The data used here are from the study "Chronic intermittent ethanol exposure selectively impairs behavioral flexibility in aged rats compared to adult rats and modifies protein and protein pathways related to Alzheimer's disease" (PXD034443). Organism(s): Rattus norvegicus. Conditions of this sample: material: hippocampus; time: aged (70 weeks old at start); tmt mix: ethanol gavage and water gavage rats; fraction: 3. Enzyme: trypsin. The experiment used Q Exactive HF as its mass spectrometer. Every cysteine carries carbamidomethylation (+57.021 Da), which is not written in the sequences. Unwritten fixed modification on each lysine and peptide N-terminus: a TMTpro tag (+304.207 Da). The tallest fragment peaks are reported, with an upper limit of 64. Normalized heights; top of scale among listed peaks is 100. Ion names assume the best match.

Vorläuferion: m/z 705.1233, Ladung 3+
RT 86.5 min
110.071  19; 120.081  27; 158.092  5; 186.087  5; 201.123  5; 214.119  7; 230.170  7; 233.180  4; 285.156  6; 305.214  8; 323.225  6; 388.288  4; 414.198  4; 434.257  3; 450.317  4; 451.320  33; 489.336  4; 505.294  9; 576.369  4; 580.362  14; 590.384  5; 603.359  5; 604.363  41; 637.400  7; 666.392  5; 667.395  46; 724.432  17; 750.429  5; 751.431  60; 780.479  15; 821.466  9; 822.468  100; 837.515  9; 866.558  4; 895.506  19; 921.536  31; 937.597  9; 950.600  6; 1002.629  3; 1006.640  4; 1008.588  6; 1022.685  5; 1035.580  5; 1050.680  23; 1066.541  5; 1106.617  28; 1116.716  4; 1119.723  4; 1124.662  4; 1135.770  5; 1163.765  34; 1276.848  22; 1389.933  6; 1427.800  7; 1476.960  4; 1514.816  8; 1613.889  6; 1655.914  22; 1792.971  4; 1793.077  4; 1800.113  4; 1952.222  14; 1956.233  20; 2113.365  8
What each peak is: 1163.765 [b5], 451.320 [y1], 1050.680 [b4], 1276.848 [b6], 724.432 [y3], 937.597 [b3], 837.515 [y4], 305.214 [whole tag], 2113.365 [prec], 637.400 [y2], 950.600 [y5], 1389.933 [b7], 1022.685 [a4], 1135.770 [a5], 866.558 [b2], 1476.960 [b8]
Peptide: KEALLLLSWK - 98%
PTMs: only the fixed ones
Calculated monoisotopic mass: 2112.3492 Da
Precursor mass error: -0.5 ppm
Share of listed intensity explained: 24%
Bond coverage: 8 of 9
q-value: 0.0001
From protein: dipeptidyl-peptidase IV (Dpp9, A0A8I6GBE0)
Measured neutral mass: 2112.348 Da
Stretches of unproven order: K1-E2
Probably co-isolated: EAVFAVNALDISEK, charge 3, m/z 705.40; its peaks: 505.294 [b2], 580.362 [y2], 604.363 [b3], 667.395 [y3], 751.431 [b4], 780.479 [y4], 822.468 [b5], 895.506 [y5], 921.536 [b6], 1008.588 [y6], 1035.580 [b7], 1106.617 [b8]